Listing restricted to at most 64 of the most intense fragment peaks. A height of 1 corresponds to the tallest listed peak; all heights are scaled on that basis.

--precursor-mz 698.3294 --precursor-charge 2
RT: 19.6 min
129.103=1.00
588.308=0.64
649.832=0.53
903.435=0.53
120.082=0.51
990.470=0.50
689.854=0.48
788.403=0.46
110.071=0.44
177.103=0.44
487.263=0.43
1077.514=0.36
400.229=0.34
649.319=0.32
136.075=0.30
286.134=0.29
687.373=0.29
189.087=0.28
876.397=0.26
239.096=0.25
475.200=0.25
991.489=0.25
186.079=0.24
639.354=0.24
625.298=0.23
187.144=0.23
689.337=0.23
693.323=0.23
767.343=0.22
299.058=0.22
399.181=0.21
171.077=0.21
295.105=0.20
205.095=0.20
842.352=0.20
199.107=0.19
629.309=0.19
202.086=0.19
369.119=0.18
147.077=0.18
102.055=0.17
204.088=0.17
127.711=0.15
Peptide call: GFNSSDTVTSPQR (firm)
Chemical formula: C57H90N18O23
Calculated monoisotopic mass: 1394.6426 Da
Precursor mass error: +1.2 ppm
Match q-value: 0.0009
Source protein: Proto-oncogene tyrosine-protein kinase Src (SRC, P12931)
Organism: Homo sapiens
Neutral mass: 1394.644 Da
Ions assigned:
129.103=1.00 [?]
588.308=0.64 [y5]
649.832=0.53 [?]
903.435=0.53 [y8]
120.082=0.51 [immonium F]
990.470=0.50 [y9]
689.854=0.48 [?]
788.403=0.46 [y7]
110.071=0.44 [?]
177.103=0.44 [a2]
487.263=0.43 [y4]
1077.514=0.36 [y10]
400.229=0.34 [y3]
649.319=0.32 [?]
136.075=0.30 [?]
286.134=0.29 [internal TSP]
687.373=0.29 [y6]
189.087=0.28 [?]
876.397=0.26 [?]
239.096=0.25 [?]
475.200=0.25 [b5-18]
991.489=0.25 [y9 M+1]
186.079=0.24 [?]
639.354=0.24 [?]
625.298=0.23 [?]
187.144=0.23 [?]
689.337=0.23 [parent-18^2+]
693.323=0.23 [?]
767.343=0.22 [?]
299.058=0.22 [?]
399.181=0.21 [?]
171.077=0.21 [?]
295.105=0.20 [?]
205.095=0.20 [b2]
842.352=0.20 [?]
199.107=0.19 [?]
629.309=0.19 [?]
202.086=0.19 [?]
369.119=0.18 [?]
147.077=0.18 [?]
102.055=0.17 [?]
204.088=0.17 [?]
127.711=0.15 [?]

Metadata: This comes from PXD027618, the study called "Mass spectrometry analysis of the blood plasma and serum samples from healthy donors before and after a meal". The sample was obtained from Homo sapiens. Sample conditions: material: blood serum; clinical group: healthy; extract: endogenous peptides (below 10 kDa ultrafiltrate, C18 desalted). No digest: the peptides were measured without adding a protease. The data come from Q Exactive HF.